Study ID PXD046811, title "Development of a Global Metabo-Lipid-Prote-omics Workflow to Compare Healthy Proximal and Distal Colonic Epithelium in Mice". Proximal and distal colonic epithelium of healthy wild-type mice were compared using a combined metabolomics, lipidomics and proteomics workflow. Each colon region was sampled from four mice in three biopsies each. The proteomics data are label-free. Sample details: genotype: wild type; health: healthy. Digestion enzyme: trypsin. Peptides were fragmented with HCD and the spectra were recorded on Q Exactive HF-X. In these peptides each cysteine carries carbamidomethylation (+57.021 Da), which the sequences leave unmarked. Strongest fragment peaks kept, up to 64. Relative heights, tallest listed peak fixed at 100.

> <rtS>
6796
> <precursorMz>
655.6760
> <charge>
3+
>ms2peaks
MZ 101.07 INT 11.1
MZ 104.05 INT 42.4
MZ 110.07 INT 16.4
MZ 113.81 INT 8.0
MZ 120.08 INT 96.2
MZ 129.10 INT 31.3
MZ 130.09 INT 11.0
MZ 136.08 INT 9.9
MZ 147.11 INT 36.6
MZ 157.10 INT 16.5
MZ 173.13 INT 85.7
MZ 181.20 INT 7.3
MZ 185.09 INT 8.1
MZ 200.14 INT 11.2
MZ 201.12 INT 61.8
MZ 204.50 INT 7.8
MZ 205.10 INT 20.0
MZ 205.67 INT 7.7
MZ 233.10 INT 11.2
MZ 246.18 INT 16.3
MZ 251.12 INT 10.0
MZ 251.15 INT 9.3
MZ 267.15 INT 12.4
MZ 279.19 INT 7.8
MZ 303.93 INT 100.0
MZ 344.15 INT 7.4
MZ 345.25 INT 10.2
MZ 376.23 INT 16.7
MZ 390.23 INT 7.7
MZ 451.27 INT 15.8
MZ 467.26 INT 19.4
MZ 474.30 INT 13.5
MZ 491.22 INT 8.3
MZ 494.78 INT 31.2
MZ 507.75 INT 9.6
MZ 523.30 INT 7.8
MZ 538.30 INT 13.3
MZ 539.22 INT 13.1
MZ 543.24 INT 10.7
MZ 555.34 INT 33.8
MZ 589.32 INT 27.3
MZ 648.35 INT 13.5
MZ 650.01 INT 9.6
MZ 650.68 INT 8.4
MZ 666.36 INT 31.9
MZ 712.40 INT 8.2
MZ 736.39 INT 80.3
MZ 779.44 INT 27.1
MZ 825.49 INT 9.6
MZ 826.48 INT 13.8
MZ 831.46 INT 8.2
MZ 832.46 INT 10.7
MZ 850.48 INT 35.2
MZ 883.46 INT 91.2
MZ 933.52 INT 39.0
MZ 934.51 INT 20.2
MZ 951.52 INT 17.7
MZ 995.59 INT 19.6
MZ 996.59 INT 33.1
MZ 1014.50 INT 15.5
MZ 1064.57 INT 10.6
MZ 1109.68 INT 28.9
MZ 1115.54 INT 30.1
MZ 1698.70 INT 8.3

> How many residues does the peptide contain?
A total of 17 residues.

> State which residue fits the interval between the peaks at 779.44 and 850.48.
Peak-to-peak difference 71.04; matches alanine (A), residue mass 71.04.

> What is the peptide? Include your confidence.
SLLHSQLATMFFDEVVK
Certainty: 99%

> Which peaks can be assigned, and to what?
101.07 (imm(Q)); 104.05 (imm(M)); 110.07 (imm(H)); 120.08 (imm(F)); 129.10 (y1-H2O); 130.09 (y1-NH3); 147.11 (y1); 173.13 (y3++); 201.12 (b2); 205.10 (TM-CO internal); 233.10 (TM internal); 246.18 (y2); 251.15 (LH internal); 344.15 (DEV internal); 345.25 (y3); 390.23 (b7++); 451.27 (b4); 467.26 (b9-H2O++); 474.30 (y4); 507.75 (y8++); 538.30 (b5); 539.22 (FFDE internal); 589.32 (y5); 648.35 (b6-H2O); 666.36 (b6); 736.39 (y6); 779.44 (b7); 832.46 (b8-H2O); 850.48 (b8); 883.46 (y7); 933.52 (b9-H2O); 934.51 (b9-NH3); 951.52 (b9); 1014.50 (y8); 1115.54 (y9)

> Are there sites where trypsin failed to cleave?
No missed sites.

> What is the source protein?
Coenzyme Q-binding protein COQ10 homolog B, mitochondrial (Coq10a, E9Q3H6), residues 211 to 227.